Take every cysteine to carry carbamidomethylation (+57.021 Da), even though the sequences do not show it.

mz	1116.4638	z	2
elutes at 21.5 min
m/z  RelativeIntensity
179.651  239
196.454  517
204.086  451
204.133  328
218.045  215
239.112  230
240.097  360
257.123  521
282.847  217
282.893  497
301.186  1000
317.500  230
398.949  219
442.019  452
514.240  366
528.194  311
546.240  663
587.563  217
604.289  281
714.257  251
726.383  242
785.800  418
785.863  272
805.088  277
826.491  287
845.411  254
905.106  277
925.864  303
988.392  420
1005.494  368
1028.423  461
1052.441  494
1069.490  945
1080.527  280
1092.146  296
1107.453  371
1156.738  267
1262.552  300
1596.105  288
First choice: QQPADEDGEAETNQDSSEPGK, probable
Calculated monoisotopic mass: 2230.9098 Da; Intensity explained: 32%; Bonds covered: 6 of 20; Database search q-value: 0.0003; Protein's organism: Sparus aurata; Measured neutral mass: 2230.913 Da
Annotation:
y2 +GK 204.133
y3 +P 301.186
y6 +SSE 604.289
y12 1262.552
y19²⁺ 988.392
y20²⁺ +Q 1052.441
b2 +QQ 257.123
b2-H2O 239.112
b2-NH3 240.097
precursor-H2O²⁺ 1107.453
internal-PADED 528.194

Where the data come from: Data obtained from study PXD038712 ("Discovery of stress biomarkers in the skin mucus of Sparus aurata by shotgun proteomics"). The sample was taken from Sparus aurata. Recorded for this sample: material: skin mucus; treatment: hypoxia. Peptides were produced with trypsin as the protease. Instrument: Q Exactive.